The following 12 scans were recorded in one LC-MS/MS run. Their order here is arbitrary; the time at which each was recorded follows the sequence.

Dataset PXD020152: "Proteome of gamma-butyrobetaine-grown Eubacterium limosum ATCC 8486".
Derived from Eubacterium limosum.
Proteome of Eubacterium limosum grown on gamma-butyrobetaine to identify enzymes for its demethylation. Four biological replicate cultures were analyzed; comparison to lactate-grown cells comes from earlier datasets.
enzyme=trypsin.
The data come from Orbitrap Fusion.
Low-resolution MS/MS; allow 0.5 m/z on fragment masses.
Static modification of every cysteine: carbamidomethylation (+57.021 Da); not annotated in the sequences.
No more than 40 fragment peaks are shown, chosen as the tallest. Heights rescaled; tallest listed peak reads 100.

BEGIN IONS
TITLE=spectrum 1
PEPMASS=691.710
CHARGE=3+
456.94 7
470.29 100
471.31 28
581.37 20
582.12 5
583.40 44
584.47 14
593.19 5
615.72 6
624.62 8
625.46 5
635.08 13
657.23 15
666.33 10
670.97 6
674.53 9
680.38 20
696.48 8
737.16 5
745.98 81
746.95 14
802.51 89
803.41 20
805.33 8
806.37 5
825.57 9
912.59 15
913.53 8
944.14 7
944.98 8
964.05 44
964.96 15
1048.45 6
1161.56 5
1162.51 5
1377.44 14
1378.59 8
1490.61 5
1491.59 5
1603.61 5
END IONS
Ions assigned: y4 470.29 | y5 583.40 | y6 696.48 | y7 825.57 | y8 912.59 | y8^2+ 456.94 | y11^2+ 635.08 | y17^2+ 944.14 | b6 593.19 | b8 805.33 | b10 1048.45 | b11 1161.56 | b11^2+ 581.37 | b12^2+ 624.62 | b14 1490.61 | b14^2+ 745.98 | b15^2+ 802.51 | b18^2+ 964.05 | b12-H2O^2+ 615.72 | b13-H2O^2+ 680.38 | y4 13C 471.31 | y5 13C 584.47 | b8 13C 806.37 | y8 13C 913.53 | b14 13C 1491.59
Proposed peptide: DAGADYVIQDLSELIPLIK
How sure: 0.99
Eluted at 44.6 min

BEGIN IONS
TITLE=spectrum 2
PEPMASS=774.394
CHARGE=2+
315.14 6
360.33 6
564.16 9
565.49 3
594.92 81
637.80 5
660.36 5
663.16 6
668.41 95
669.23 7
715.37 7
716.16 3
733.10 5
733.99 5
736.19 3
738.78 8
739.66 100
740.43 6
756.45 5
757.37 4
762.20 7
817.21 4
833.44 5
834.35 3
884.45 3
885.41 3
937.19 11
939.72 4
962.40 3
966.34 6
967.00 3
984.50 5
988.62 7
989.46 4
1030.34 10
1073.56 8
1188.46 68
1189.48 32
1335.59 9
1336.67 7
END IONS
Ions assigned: y4 564.16 | y5 663.16 | y7 833.44 | y8 962.40 | y10 1188.46 | y10^2+ 594.92 | y11 1335.59 | y11^2+ 668.41 | b3 360.33 | b6 715.37 | b9 984.50 | y9-H2O 1073.56 | y7 13C 834.35 | y10 13C 1189.48 | y11 13C 1336.67
Proposed peptide: VLFPEEGLVEEMR
How sure: 0.99
Eluted at 35.0 min

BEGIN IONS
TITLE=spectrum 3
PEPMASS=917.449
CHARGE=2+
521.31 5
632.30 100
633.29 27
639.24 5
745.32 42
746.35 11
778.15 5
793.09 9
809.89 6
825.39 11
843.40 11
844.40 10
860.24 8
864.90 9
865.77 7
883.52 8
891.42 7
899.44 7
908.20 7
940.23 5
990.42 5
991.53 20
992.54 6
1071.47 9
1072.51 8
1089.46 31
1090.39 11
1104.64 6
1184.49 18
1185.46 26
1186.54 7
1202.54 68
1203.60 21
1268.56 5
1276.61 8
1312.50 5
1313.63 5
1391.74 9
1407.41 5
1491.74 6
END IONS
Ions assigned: y6 632.30 | y7 745.32 | y8 844.40 | y9 991.53 | y10 1104.64 | y12 1276.61 | y12^2+ 639.24 | y13 1391.74 | y15^2+ 809.89 | b8 843.40 | b9 990.42 | b10 1089.46 | b11 1202.54 | b8-H2O 825.39 | b10-H2O 1071.47 | b11-H2O 1184.49 | b11-NH3 1185.46 | y6 13C 633.29 | y7 13C 746.35 | y9 13C 992.54 | b10 13C 1090.39 | b11-NH3 13C 1186.54 | b11 13C 1203.60
Proposed peptide: NTQVDGDIFVIPDADSK
How sure: 0.99
Eluted at 32.5 min

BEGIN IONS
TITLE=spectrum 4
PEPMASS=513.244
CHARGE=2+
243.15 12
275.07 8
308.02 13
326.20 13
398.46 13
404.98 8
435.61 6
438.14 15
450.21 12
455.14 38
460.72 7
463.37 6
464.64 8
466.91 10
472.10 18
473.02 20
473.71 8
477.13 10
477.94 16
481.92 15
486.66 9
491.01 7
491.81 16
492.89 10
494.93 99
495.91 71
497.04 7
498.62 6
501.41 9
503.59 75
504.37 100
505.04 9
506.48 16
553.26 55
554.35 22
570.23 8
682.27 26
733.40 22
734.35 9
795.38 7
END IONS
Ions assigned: y2 275.07 | y3 438.14 | y4 553.26 | y5 682.27 | y6 795.38 | y6^2+ 398.46 | b4 473.02 | b3-H2O 326.20 | b4-H2O 455.14 | b5-H2O 570.23 | b6-H2O 733.40 | precursor-H2O^2+ 504.37 | y4 13C 554.35 | b6-H2O 13C 734.35
Proposed peptide: ETLEDYQK
How sure: 0.99
Eluted at 22.3 min

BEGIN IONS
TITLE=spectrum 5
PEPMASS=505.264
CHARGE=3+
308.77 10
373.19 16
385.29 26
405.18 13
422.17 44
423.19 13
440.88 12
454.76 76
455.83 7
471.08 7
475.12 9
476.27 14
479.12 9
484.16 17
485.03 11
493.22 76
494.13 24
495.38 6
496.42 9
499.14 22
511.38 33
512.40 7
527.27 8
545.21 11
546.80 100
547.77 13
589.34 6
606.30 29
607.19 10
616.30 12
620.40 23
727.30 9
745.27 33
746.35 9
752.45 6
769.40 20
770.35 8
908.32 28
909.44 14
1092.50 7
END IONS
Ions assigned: y3 422.17 | y4 493.22 | y5 606.30 | y6 769.40 | y6^2+ 385.29 | b5 545.21 | b6 616.30 | b6^2+ 308.77 | b7 745.27 | b7^2+ 373.19 | b8 908.32 | b8^2+ 454.76 | b9^2+ 511.38 | b10 1092.50 | b10^2+ 546.80 | b11^2+ 620.40 | y3-NH3 405.18 | y4-H2O 475.12 | y5-NH3 589.34 | y6-NH3 752.45 | y7-H2O^2+ 440.88 | b5-H2O 527.27 | b7-H2O 727.30 | y8-H2O^2+ or y4-NH3 476.27 | y3 13C 423.19 | y4 13C 494.13 | y5 13C 607.19 | b7 13C 746.35 | y6 13C 770.35 | b8 13C 909.44
Proposed peptide: CALTVAEYLAFQK
How sure: 0.99
Eluted at 34.1 min

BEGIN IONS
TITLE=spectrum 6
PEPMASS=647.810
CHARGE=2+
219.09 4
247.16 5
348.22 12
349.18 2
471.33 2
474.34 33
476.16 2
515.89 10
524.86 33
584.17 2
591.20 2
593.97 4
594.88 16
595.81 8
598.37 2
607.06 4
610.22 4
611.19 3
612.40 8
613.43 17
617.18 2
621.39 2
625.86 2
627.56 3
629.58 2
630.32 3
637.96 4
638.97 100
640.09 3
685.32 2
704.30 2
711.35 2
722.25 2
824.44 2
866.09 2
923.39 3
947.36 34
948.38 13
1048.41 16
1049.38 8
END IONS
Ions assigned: y8 947.36 | y8^2+ 474.34 | y9 1048.41 | y9^2+ 524.86 | y10^2+ 598.37 | b2 247.16 | b3 348.22 | y9-H2O^2+ 515.89 | a2 219.09 | precursor-H2O^2+ 638.97 | y9 13C 1049.38
Proposed peptide: VFTPQMDEATR
How sure: 0.99
Eluted at 25.6 min

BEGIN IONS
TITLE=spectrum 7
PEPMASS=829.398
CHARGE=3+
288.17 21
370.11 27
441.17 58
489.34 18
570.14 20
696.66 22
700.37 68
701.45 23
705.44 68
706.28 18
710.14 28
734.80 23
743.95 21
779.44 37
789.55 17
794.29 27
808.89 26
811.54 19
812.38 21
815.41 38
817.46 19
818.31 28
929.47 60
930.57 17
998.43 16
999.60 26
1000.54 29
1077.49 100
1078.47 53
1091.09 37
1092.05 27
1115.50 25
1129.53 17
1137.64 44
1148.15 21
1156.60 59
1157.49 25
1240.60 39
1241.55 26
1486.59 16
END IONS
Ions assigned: y2 288.17 | y6 700.37 | y7 815.41 | y8 929.47 | y9 1000.54 | y10 1115.50 | y18^2+ 999.60 | y20^2+ 1137.64 | b4 489.34 | b10 1077.49 | b11 1240.60 | b13 1486.59 | b13^2+ 743.95 | b14^2+ 779.44 | b21^2+ 1156.60 | b13-H2O^2+ 734.80 | b20-H2O^2+ 1091.09 | y12^2+ or b6 705.44 | y6 13C 701.45 | y8 13C 930.57 | b10 13C 1078.47 | b11 13C 1241.55
Proposed peptide: LVYLTDTDGVYMDANDPDSIIR
How sure: 0.99
Eluted at 35.4 min

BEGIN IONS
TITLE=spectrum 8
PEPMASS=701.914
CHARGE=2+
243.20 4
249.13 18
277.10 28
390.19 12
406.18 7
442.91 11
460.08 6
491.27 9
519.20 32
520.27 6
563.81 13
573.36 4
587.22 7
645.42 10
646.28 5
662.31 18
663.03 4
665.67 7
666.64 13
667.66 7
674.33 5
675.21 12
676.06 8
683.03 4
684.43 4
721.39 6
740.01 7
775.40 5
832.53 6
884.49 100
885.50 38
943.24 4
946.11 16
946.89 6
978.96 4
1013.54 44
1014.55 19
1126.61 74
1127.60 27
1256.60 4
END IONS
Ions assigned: y5 573.36 | y6 674.33 | y8 884.49 | y8^2+ 442.91 | y9 1013.54 | y10 1126.61 | y10^2+ 563.81 | y11^2+ 645.42 | b2 277.10 | b3 390.19 | b4 519.20 | b11 1256.60 | a2 249.13 | a4 491.27 | b4 13C 520.27 | y8 13C 885.50 | y9 13C 1014.55 | y10 13C 1127.60
Proposed peptide: IYIEPLTLDVVK
How sure: 0.99
Eluted at 34.8 min

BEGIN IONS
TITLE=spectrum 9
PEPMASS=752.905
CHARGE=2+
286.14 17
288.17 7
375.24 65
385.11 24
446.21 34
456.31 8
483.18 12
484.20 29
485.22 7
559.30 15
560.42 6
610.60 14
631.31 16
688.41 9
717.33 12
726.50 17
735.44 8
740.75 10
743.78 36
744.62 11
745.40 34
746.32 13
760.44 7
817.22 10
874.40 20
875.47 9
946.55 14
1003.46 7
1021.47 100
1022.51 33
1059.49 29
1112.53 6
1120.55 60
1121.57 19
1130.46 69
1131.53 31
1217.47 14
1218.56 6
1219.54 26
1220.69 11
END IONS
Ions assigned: y2 288.17 | y3 375.24 | y4 446.21 | y5 559.30 | y6 688.41 | y7 745.40 | y8 874.40 | y9 1021.47 | y10 1120.55 | y11 1219.54 | y11^2+ 610.60 | b3 286.14 | b4 385.11 | b5 484.20 | b6 631.31 | b7 760.44 | b8 817.22 | b10 1059.49 | b11 1130.46 | b12 1217.47 | y9-H2O 1003.46 | b11-H2O 1112.53 | a5 456.31 | precursor-H2O^2+ 743.78 | b5 13C 485.22 | y5 13C 560.42 | y7 13C 746.32 | y8 13C 875.47 | y9 13C 1022.51 | y10 13C 1121.57 | b11 13C 1131.53 | b12 13C 1218.56 | y11 13C 1220.69
Proposed peptide: DGIVVFEGEIASLR
How sure: 0.99
Eluted at 36.9 min

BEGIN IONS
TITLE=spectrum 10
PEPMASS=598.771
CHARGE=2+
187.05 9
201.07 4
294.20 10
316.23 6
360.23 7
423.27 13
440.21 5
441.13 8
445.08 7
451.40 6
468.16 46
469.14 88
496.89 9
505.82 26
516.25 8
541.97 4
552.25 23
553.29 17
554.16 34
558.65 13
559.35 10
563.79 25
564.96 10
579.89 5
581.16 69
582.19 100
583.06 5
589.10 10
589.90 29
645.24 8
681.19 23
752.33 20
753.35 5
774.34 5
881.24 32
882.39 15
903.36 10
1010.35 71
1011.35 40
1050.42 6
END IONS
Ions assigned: y2 294.20 | y3 423.27 | y4 552.25 | y5 681.19 | y6 752.33 | y7 881.24 | y7^2+ 441.13 | y8 1010.35 | y8^2+ 505.82 | b2 187.05 | b3 316.23 | b4 445.08 | b5 516.25 | b6 645.24 | b7 774.34 | b8 903.36 | b9 1050.42 | y8-H2O^2+ 496.89 | precursor-H2O^2+ 589.90 | y6 13C 753.35 | y7 13C 882.39 | y8 13C 1011.35
Proposed peptide: SVEEAEEEFK
How sure: 0.99
Eluted at 25.0 min

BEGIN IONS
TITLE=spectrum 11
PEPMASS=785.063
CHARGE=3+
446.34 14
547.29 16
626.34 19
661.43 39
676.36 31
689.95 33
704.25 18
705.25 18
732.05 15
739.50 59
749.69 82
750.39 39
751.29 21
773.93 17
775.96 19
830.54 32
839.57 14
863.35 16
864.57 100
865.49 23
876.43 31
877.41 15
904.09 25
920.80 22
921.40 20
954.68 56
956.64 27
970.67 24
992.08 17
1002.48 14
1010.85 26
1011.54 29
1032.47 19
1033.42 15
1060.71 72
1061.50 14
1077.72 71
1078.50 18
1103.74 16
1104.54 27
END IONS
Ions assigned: y4 446.34 | y5 547.29 | y6 676.36 | y8 876.43 | y10 1032.47 | b11^2+ 661.43 | b12^2+ 689.95 | b13^2+ 739.50 | b15^2+ 839.57 | b16^2+ 904.09 | b17^2+ 954.68 | b18^2+ 1010.85 | b19^2+ 1060.71 | b7-NH3 863.35 | b14-H2O^2+ 773.93 | b15-H2O^2+ 830.54 | y8 13C 877.41 | y10 13C 1033.42
Proposed peptide: RAEYACEQLEAGVSLETIVSK
How sure: 0.99
Eluted at 32.0 min

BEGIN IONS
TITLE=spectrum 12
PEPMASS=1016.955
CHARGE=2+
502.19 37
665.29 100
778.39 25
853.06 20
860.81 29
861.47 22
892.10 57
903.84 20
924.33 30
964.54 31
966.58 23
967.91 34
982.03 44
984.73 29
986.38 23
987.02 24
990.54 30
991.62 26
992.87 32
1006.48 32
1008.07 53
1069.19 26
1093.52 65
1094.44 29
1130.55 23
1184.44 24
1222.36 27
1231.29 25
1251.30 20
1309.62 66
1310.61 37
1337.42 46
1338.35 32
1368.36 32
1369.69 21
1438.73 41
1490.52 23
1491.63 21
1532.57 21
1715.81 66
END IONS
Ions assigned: y4 502.19 | y5 665.29 | y6 778.39 | y8 964.54 | y9 1093.52 | y10 1222.36 | y11 1309.62 | y12 1438.73 | y14 1715.81 | b8 1069.19 | b9 1184.44 | b11 1368.36 | precursor-H2O^2+ 1008.07 | y9 13C 1094.44 | y11 13C 1310.61
Proposed peptide: MWNYESEEDALYDVLR
How sure: 0.99
Eluted at 38.6 min